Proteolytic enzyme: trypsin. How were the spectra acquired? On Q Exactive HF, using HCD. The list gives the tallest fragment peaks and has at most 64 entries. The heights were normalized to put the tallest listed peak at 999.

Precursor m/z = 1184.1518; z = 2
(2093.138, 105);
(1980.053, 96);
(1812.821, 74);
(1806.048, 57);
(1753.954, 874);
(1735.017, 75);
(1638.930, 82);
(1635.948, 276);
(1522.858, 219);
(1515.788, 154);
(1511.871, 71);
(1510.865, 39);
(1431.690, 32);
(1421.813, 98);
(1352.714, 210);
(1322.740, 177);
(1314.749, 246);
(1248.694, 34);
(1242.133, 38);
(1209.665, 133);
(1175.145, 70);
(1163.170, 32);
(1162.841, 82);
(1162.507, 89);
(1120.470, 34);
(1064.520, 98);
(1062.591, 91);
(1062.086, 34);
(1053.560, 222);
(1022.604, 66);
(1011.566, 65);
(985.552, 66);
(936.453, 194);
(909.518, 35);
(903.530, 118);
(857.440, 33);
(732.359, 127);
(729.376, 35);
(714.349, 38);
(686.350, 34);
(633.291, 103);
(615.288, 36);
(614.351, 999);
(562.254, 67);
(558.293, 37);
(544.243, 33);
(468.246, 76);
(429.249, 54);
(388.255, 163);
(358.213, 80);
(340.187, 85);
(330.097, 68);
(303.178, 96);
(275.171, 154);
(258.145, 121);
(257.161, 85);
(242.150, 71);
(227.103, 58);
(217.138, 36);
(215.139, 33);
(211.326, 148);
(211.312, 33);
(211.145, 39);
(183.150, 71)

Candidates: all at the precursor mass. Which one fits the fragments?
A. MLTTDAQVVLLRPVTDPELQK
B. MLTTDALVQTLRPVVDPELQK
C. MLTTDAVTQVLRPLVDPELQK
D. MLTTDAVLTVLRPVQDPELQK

D
Compare the matched b and y ions: 15 for A, 16 for B, 17 for C and 25 for D.

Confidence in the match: very high
Interpreted peaks: 614.351 = y(5), 1753.954 = b(16), 1635.948 = y(14), 1314.749 = b(12), 1053.560 = y(9), 1522.858 = y(13), 1322.740 = y(11), 388.255 = y(3), 275.171 = y(2), 1209.665 = y(10), 732.359 = b(7), 258.145 = y(2)-NH3, 903.530 = y(16)^2+, 2093.138 = b(19), 633.291 = b(6), 1421.813 = y(12), 1980.053 = b(18), 257.161 = y(2)-H2O, 340.187 = int PEL, 1638.930 = b(15), 468.246 = int PELQ, 1735.017 = y(15), 242.150 = int LQ, 1175.145 = prec-H2O^2+, 562.254 = b(5), 1011.566 = y(18)^2+, 227.103 = int PE, 1806.048 = y(16), 1510.865 = b(14), 714.349 = b(7)-H2O, 217.138 = a(2), 615.288 = b(6)-H2O, 729.376 = y(6), 1062.086 = y(19)^2+, 857.440 = y(7), 544.243 = b(5)-H2O, 215.139 = int LT